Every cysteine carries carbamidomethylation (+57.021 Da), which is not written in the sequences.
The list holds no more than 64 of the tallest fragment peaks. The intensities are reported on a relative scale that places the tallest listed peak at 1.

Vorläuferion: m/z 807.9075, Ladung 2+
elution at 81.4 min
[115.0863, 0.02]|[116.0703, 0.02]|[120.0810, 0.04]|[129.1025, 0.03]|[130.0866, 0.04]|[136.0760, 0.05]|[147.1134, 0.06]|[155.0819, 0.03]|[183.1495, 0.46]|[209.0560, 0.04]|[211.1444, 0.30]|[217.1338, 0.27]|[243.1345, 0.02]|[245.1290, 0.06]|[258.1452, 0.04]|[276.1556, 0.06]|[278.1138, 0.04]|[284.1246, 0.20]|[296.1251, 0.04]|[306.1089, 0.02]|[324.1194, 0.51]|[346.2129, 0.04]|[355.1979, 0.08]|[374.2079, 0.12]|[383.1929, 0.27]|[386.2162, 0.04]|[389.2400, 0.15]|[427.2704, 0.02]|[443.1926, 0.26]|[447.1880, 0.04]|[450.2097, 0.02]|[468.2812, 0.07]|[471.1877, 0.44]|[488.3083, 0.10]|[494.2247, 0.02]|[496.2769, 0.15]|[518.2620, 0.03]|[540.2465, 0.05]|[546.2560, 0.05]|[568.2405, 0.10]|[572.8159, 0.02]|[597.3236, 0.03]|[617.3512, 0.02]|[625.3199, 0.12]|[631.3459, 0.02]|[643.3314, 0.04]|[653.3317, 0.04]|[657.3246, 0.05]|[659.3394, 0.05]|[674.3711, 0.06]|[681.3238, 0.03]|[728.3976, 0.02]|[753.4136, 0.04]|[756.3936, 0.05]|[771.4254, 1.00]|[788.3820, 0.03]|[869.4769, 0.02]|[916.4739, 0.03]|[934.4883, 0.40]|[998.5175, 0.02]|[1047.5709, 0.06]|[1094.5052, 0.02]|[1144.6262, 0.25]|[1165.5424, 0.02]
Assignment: (-17.03)-QDPFPLYPGEVLEK (confidence 99%)
PTMs: cyclisation to pyroglutamate on the N-terminus
Chemical formula: C77H111N15O23
Precursor mass error: +1.7 ppm
Protein: Major vault protein (MVP, Q14764)
Residues: 94-107
Protein's organism: Homo sapiens
Precursor neutral mass: 1613.800 Da
Ion assignments: 147.1134 y(1), 276.1556 y(2), 389.2400 y(3), 488.3083 y(4), 617.3512 y(5), 674.3711 y(6), 771.4254 y(7), 386.2162 y(7) 2+, 934.4883 y(8), 1047.5709 y(9), 1144.6262 y(10), 572.8159 y(10) 2+, 324.1194 b(3), 471.1877 b(4), 568.2405 b(5), 681.3238 b(6), 129.1025 y(1)-H2O, 130.0866 y(1)-NH3, 258.1452 y(2)-H2O, 753.4136 y(7)-H2O, 916.4739 y(8)-H2O, 209.0560 b(2)-H2O, 306.1089 b(3)-H2O, 296.1251 a(3), 443.1926 a(4), 540.2465 a(5), 653.3317 a(6), 155.0819 int PG, 183.1495 int PL-CO, 211.1444 int PL, 217.1338 int PF-CO, 243.1345 int LE, 245.1290 int PF, 284.1246 int PGE, 374.2079 int PLY, 383.1929 int PGEV, 447.1880 int YPGE, 496.2769 int PGEVL, 625.3199 int PGEVLE, 657.3246 int PLYPGE, 120.0810 F immonium, 136.0760 Y immonium

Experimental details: The sample originates from Homo sapiens. Sample details: clinical group: histologically normal; time: fetal; material: placenta; extract: basic reversed-phase peptide fractionation; method: basic reversed-phase fractionation, LTQ Orbitrap Elite; fraction: 09. Spectra were acquired by HCD fragmentation.